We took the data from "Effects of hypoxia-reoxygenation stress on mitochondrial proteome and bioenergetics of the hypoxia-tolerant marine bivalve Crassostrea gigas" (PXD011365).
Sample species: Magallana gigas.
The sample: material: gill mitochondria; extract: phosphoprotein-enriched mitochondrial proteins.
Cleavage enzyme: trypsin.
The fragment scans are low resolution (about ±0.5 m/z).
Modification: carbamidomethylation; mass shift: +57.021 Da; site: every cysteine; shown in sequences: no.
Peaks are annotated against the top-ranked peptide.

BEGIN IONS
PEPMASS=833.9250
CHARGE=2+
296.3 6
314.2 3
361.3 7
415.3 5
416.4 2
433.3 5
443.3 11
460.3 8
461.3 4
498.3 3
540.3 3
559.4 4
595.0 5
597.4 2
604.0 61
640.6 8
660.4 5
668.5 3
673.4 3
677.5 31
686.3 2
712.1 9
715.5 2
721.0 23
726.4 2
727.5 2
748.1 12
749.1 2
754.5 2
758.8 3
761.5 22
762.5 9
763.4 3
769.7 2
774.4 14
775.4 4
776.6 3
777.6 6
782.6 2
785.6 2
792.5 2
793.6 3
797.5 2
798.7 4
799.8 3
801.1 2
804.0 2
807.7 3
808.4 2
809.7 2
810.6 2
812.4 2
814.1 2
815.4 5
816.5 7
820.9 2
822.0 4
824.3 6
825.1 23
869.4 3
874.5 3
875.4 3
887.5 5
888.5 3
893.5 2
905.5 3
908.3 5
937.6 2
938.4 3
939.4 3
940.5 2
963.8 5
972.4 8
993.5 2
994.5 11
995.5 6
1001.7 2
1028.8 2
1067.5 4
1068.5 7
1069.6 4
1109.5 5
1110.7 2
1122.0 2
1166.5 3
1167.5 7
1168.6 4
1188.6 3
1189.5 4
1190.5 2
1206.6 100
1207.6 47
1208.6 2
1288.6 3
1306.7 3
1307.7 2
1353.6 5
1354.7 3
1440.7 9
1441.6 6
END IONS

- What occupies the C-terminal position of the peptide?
  That is arginine (R).

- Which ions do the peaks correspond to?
  y_3 +GER 361.3, y_4 +V 460.3, y_5 +V 559.4, y_6 +T 660.4, y_7 +N 774.4, y_9 +GY 994.5, y_10 +D 1109.5, y_11 +P 1206.6, y_11^2+ 604.0, y_12 +F 1353.6, y_12^2+ 677.5, y_13 +S 1440.7, y_13^2+ 721.0, b_3 +ILS 314.2, b_4 +F 461.3, b_6 +PD 673.4, b_12 1306.7, y_11-H2O 1188.6, y_13-H2O^2+ 712.1, b_3-H2O 296.3, b_4-H2O 443.3, b_5-H2O 540.3, b_8-H2O 875.4, b_12-H2O 1288.6, a_4 433.3, precursor-H2O^2+ 825.1, y_7 isotope 775.4, y_9 isotope 995.5, y_10 isotope 1110.7, b_12 isotope 1307.7, y_12 isotope 1354.7, y_13 isotope 1441.6

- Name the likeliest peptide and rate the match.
  ILSFPDGYNTVVGER, probability 99%

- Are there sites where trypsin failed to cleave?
  No site was missed.